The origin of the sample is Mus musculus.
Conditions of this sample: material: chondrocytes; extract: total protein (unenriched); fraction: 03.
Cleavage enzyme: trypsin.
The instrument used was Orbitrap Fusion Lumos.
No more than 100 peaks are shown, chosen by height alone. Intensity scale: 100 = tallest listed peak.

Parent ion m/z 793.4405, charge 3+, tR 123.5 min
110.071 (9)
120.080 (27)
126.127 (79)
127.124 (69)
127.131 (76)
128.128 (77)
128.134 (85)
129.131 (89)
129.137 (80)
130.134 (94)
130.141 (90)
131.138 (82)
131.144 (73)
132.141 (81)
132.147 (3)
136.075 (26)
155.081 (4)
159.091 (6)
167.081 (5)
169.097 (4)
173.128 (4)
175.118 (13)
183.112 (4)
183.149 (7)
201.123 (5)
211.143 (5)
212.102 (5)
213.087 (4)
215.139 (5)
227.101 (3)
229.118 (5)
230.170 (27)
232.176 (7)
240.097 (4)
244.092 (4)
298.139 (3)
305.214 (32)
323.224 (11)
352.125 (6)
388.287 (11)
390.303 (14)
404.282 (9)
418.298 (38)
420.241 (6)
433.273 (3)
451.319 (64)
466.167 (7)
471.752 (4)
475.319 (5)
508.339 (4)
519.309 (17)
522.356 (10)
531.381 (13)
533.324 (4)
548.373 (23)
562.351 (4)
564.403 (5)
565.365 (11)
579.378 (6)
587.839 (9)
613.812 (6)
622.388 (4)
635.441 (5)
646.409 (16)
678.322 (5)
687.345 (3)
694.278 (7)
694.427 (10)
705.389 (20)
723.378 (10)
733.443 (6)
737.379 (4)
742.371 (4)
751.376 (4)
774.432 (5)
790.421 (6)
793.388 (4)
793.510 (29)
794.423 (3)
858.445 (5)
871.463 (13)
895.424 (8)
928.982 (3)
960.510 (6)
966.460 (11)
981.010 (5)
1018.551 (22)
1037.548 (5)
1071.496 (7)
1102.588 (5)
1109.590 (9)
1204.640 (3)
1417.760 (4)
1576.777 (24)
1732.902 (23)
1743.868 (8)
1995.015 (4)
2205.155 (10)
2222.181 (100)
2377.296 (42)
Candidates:
1. (+304.21)-LLDSVEQDFQLEIAK(+304.21) with a sodium ion in place of a proton (+21.982 Da) (unlocalised) - high
From protein: Twinfilin-2 (Twf2, Q9Z0P5); Position in protein: 279-293; Organism: Mus musculus; Precursor neutral mass: 2377.300 Da
Explained peaks: 130.134 [reporter]; 130.141 [reporter]; 129.131 [reporter]; 128.134 [reporter]; 131.138 [reporter]; 132.141 [reporter]; 129.137 [reporter]; 126.127 [reporter]; 128.128 [reporter]; 127.131 [reporter]; 131.144 [reporter]; 127.124 [reporter]; 451.319 [y1]; 418.298 [b1]; 305.214 [whole tag]; 120.080 [immonium F]; 1732.902 [y12]; 646.409 [b3]; 390.303 [a1]; 531.381 [b2]; 522.356 [y2]; 1743.868 [b12]; 733.443 [b4]; 981.010 [y14++]; 635.441 [y3]; 858.445 [y12-NH3++]; 1417.760 [y9]; 132.147 [reporter]